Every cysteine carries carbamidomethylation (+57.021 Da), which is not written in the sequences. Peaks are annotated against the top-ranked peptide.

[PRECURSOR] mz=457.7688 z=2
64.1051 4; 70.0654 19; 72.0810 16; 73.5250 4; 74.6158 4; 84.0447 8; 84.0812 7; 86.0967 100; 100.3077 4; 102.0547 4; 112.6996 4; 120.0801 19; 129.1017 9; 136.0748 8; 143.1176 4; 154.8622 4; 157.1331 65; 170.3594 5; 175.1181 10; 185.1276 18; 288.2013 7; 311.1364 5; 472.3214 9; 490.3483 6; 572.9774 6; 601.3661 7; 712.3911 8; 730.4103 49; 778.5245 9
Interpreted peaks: 84.04 [immonium E-H2O], 86.10 [immonium L/I], 102.05 [immonium E], 157.13 [a2], 175.12 [y1], 185.13 [b2], 288.20 [y2], 472.32 [y4], 601.37 [y5], 712.39 [y6-H2O], 730.41 [y6]
Candidates, best first:
* AIEEALLR - 99%
Elemental formula: C40H71N11O13; Share of listed intensity explained: 68%; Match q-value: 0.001

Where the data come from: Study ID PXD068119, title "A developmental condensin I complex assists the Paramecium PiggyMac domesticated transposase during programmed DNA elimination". The biological source of the sample is Paramecium tetraurelia. The protein sample was treated with trypsin for digestion. Run on timsTOF Pro 2.